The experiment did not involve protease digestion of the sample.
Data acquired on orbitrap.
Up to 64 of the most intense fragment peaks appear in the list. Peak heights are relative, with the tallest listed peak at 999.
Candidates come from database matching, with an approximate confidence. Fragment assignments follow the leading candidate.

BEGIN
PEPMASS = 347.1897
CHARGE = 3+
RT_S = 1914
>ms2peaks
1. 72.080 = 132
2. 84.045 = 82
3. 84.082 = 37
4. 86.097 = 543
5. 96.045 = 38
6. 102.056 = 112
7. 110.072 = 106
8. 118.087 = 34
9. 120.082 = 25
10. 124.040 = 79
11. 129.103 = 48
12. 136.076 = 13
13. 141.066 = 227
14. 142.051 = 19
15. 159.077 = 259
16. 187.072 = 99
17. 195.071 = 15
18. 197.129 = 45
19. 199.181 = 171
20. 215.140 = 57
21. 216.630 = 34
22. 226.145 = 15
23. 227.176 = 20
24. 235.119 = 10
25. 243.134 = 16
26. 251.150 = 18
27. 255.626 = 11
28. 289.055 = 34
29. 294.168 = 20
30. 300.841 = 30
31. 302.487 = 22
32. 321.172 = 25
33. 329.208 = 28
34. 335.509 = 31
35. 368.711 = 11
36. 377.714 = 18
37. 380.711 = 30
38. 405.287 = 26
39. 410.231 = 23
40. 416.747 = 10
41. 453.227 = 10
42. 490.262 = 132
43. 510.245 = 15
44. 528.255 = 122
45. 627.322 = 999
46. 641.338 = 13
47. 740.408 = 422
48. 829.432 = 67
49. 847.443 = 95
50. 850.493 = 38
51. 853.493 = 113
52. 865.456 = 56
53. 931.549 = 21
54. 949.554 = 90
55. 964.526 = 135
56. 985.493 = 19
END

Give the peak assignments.
118.087 (y1 +V), 490.262 (y4 +RES), 627.322 (y5 +H), 740.408 (y6 +I), 853.493 (y7 +I), 187.072 (b2 +GE), 964.526 (y8-18), 453.227 (b8-17^2), 159.077 (a2), 199.181 (II-28 internal), 215.140 (EI-28 internal), 227.176 (II internal), 243.134 (EI internal), 251.150 (IH internal), 294.168 (HR internal), 510.245 (HRES internal), 72.080 (imm. V), 84.045 (imm. E-18), 86.097 (imm. L/I), 102.056 (imm. E), 110.072 (imm. H)

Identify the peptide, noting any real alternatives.
GEIIHRESV
Confidence in the match: 98%
Alternative assignments: n/a